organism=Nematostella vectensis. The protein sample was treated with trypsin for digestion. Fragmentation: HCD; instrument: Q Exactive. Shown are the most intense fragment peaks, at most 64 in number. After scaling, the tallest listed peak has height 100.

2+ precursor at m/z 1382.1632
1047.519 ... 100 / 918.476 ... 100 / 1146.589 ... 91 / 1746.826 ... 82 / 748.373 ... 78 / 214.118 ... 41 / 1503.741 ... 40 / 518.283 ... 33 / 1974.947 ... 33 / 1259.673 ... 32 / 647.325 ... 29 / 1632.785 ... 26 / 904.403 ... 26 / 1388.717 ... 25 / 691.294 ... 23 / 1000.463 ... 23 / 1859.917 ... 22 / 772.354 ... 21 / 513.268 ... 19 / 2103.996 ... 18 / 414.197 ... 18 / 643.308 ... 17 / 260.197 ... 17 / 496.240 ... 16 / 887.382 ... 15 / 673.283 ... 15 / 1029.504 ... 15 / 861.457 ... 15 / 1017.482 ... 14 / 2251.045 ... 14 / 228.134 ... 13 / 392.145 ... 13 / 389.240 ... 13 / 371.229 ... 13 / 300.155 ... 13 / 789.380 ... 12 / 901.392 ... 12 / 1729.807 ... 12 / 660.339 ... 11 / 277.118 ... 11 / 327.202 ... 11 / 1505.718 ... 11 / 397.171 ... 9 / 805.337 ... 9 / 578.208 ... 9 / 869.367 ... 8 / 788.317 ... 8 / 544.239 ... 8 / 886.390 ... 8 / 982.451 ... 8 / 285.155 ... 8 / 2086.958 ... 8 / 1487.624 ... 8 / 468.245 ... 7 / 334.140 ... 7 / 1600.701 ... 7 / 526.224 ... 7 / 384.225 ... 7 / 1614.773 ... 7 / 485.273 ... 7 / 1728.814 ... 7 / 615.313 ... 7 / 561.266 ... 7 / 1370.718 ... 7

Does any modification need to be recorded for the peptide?
No, none.

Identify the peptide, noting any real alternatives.
VNLGEFEDINEDEIVEGLTEEELK
Reliability: 0.99
Lower-ranked matches: n/a

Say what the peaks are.
260.197 y2+ +LK, 389.240 y3+ +E, 518.283 y4+ +E, 647.325 y5+ +E, 748.373 y6+ +T, 861.457 y7+ +L, 918.476 y8+ +G, 1047.519 y9+ +E, 1146.589 y10+ +V, 1259.673 y11+ +I, 1388.717 y12+ +E, 1503.741 y13+ +D, 1632.785 y14+ +E, 1746.826 y15+ +N, 1859.917 y16+ +I, 1974.947 y17+ +D, 2103.996 y18+ +E, 2251.045 y19+ +F, 214.118 b2+ +VN, 327.202 b3+ +L, 384.225 b4+ +G, 513.268 b5+ +E, 660.339 b6+ +F, 789.380 b7+ +E, 904.403 b8+ +D, 1017.482 b9+ +I, 371.229 y3-H2O+, 1029.504 y9-H2O+, 1370.718 y12-H2O+, 1614.773 y14-H2O+, 1728.814 y15-H2O+, 1729.807 y15-NH3+, 2086.958 y18-NH3+, 496.240 b5-NH3+, 643.308 b6-NH3+, 772.354 b7-NH3+, 886.390 b8-H2O+, 887.382 b8-NH3+, 1000.463 b9-NH3+, 1487.624 b13-NH3+, 1600.701 b14-NH3+, 485.273 a5+, 228.134 internal-NL, 277.118 internal-EF, 285.155 internal-NLG, 300.155 internal-LGE, 334.140 internal-GEF, 392.145 internal-FED, 414.197 internal-NLGE